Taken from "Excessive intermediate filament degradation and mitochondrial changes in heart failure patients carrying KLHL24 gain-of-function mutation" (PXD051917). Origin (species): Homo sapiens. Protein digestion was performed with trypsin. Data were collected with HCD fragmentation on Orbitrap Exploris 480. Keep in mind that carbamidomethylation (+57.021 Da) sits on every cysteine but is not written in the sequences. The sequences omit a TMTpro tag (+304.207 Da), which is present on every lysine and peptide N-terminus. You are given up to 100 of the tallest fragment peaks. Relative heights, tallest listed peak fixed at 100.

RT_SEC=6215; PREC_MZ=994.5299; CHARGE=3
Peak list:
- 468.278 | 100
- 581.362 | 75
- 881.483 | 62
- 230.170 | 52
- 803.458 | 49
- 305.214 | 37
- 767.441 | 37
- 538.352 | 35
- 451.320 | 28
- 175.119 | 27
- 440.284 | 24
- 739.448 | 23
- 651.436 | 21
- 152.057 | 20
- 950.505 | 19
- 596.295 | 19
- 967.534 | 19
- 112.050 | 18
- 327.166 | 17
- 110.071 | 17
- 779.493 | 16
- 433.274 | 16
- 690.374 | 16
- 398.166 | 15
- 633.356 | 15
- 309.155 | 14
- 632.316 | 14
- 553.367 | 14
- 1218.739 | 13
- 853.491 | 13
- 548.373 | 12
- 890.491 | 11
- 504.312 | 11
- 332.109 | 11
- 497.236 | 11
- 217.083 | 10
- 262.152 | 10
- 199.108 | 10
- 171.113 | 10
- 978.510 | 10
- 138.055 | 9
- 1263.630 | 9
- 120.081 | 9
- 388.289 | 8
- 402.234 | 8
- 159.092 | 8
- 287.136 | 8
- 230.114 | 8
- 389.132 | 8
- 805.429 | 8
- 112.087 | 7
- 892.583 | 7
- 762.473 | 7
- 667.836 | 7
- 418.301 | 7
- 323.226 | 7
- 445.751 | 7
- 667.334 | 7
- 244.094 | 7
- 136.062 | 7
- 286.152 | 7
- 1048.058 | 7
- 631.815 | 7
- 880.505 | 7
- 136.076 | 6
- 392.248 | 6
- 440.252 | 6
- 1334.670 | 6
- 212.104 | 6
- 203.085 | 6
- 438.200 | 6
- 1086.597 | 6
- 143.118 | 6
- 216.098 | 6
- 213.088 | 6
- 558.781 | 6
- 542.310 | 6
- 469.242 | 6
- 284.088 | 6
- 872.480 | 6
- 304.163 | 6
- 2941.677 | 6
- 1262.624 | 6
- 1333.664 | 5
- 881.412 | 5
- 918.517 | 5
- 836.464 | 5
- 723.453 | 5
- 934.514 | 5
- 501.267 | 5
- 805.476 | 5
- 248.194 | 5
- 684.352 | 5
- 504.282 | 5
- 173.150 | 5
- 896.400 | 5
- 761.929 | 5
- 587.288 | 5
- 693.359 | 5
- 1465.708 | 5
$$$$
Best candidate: QAEGLSEDGAAMAVEPTQIQLSK
Probability correct: 99%
Other possibilities: none
PTMs: only the fixed ones
Molecular formula: C115[13C]14H215N29[15N]4O44S
Theoretical neutral mass: 2980.5672 Da
Mass error: +0.2 ppm
Bond coverage: 14 of 22
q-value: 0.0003
Source protein: Dystrophin (DMD, P11532)
Protein positions: 1932-1954
Measured neutral mass: 2980.568 Da
Peak identities:
m/z 305.214: intact tag
m/z 433.274: b1
m/z 451.320: y1
m/z 504.312: b2
m/z 538.352: y2
m/z 633.356: b3
m/z 651.436: y3
m/z 690.374: b4
m/z 762.473: y4-NH3
m/z 779.493: y4
m/z 803.458: b5
m/z 872.480: b6-H2O
m/z 890.491: b6
m/z 892.583: y5
m/z 1218.739: y8
m/z 1262.624: b10
m/z 1333.664: b11
m/z 1334.670: b11 isotope